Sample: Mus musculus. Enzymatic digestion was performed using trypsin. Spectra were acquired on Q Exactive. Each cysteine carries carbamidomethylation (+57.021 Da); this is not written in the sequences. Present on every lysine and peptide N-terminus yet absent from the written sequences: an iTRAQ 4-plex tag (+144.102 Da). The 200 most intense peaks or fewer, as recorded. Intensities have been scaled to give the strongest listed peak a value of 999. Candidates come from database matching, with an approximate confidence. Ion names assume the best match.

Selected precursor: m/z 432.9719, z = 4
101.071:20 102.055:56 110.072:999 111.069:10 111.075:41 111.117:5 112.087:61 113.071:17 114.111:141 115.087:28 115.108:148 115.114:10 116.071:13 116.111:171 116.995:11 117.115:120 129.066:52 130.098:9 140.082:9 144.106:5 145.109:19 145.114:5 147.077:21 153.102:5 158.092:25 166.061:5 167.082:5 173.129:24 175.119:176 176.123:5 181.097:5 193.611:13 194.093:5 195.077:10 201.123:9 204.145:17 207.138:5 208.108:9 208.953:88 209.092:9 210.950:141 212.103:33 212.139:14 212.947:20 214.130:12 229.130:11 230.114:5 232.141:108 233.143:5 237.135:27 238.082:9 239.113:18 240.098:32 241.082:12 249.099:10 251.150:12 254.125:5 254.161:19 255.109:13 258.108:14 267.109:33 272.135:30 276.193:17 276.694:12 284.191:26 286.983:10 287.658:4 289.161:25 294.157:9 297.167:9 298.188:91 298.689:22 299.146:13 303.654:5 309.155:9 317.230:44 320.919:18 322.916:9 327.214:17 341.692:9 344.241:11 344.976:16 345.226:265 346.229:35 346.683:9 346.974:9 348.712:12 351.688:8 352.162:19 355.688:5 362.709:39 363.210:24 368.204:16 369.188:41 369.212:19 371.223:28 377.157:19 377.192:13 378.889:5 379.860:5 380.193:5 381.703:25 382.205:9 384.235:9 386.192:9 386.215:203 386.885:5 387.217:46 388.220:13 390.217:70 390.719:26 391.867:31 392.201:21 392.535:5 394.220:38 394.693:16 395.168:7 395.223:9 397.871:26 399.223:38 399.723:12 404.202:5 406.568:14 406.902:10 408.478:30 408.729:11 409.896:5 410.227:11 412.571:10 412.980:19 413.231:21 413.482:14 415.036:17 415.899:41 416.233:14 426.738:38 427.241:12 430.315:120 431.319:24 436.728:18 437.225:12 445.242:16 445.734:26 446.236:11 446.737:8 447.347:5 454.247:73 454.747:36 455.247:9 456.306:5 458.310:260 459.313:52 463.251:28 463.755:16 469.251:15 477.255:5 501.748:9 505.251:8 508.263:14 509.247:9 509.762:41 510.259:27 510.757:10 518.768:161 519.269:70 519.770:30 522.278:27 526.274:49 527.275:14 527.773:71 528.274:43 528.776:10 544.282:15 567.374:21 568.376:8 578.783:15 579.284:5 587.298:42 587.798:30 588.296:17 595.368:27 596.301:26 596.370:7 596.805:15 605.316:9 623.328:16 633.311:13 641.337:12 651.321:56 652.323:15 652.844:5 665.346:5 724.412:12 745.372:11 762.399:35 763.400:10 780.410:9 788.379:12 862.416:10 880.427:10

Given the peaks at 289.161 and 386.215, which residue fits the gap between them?
The spacing of 97.054 matches proline (P), whose residue mass is 97.053.

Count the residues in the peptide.
13 residues.

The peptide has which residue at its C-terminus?
It is arginine (R).

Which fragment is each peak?
| m/z | ion |
|---|---|
| 175.119 | y_1 |
| 289.161 | y_2 |
| 386.215 | y_3 |
| 193.611 | y_3^2+ |
| 232.141 | b_1 |
| 345.226 | b_2 |
| 458.310 | b_3 |
| 595.368 | b_4 |
| 298.188 | b_4^2+ |
| 724.412 | b_5 |
| 362.709 | b_5^2+ |
| 426.738 | b_6^2+ |
| 369.212 | b_8^3+ |
| 158.092 | y_1-NH3 |
| 272.135 | y_2-NH3 |
| 368.204 | y_3-H2O |
| 369.188 | y_3-NH3 |
| 469.251 | y_4-H3PO4 |
| 526.274 | y_5-H3PO4 |
| 341.692 | y_6-H3PO4^2+ |
| 390.217 | y_7-H3PO4^2+ |
| 454.247 | y_8-H3PO4^2+ |
| 518.768 | y_9-H3PO4^2+ |
| 587.298 | y_10-H3PO4^2+ |
| 327.214 | b_2-H2O |
| 204.145 | a_1 |
| 317.230 | a_2 |
| 430.315 | a_3 |
| 567.374 | a_4 |
| 408.478 | prec-H3PO4^4+ |
| 212.103 | int PN |
| 214.130 | int RG |
| 230.114 | int EQ-CO |
| 239.113 | int HE-CO |
| 240.098 | int EQ-H2O |
| 249.099 | int HE-H2O |
| 251.150 | int LH |
| 254.161 | int PR |
| 258.108 | int EQ |
| 267.109 | int HE |
| 377.157 | int HEQ-H2O |
| 380.193 | int LHE |
| 395.168 | int HEQ |
| 101.071 | imm Q |
| 102.055 | imm E |
| 110.072 | imm H |
| 112.087 | imm R-NH3 |
| 145.109 | tag ion |
| 114.111 | reporter ion |
| 115.108 | reporter ion |
| 115.114 | reporter ion |
| 116.111 | reporter ion |
| 117.115 | reporter ion |
| 111.075 | imm H M+1 |
| 176.123 | y_1 M+1 |
| 233.143 | b_1 M+1 |
| 298.689 | b_4^2+ M+1 |
| 346.229 | b_2 M+1 |
| 363.210 | b_5^2+ M+1 |
| 387.217 | y_3 M+1 |
| 388.220 | y_3 M+2 |
| 390.719 | y_7-H3PO4^2+ M+1 |
| 408.729 | prec-H3PO4^4+ M+1 |
| 427.241 | b_6^2+ M+1 |
| 431.319 | a_3 M+1 |
| 454.747 | y_8-H3PO4^2+ M+1 |
| 455.247 | y_8-H3PO4^2+ M+2 |
| 459.313 | b_3 M+1 |
| 519.269 | y_9-H3PO4^2+ M+1 |
| 519.770 | y_9-H3PO4^2+ M+2 |
| 527.275 | y_5-H3PO4 M+1 |
| 568.376 | a_4 M+1 |
| 587.798 | y_10-H3PO4^2+ M+1 |
| 588.296 | y_10-H3PO4^2+ M+2 |
| 596.370 | b_4 M+1 |

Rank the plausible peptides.
SLLHEQPRGT(ph)PNR (secure, 99%)